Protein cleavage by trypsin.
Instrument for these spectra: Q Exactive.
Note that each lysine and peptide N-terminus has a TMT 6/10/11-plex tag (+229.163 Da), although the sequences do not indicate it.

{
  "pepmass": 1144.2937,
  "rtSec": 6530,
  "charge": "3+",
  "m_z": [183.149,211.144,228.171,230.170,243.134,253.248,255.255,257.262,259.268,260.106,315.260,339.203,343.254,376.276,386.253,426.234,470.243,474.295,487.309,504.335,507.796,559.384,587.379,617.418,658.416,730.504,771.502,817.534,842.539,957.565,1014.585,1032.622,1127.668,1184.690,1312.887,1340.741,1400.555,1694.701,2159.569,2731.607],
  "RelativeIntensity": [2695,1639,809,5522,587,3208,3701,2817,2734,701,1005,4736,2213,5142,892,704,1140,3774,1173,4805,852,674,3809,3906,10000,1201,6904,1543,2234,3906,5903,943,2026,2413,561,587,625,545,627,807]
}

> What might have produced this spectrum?
IMLAIADGLGSSPIQMVLEDDSQSLLQK (confident)

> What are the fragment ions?
PI-CO internal 183.149
PI internal 211.144
whole tag 230.170
LE internal 243.134
QM internal 260.106
a1 315.260
PIQ internal 339.203
b1 343.254
y1 376.276
SPIQ internal 426.234
PIQM internal 470.243
b2 474.295
y2-NH3 487.309
y2 504.335
a3 559.384
b3 587.379
y3 617.418
b4 658.416
y4 730.504
b5 771.502
y5 817.534
b6 842.539
b7 957.565
b8 1014.585
y7 1032.622
b9 1127.668
b10 1184.690
b12-H2O 1340.741

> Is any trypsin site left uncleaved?
Zero.

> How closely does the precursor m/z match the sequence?
Calculated m/z 1144.2908 implies an error of +2.6 ppm.

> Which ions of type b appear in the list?
b1, b2, b3, b4, b5, b6, b7, b8, b9 and b10.

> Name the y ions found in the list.
y1, y2, y3, y4, y5 and y7.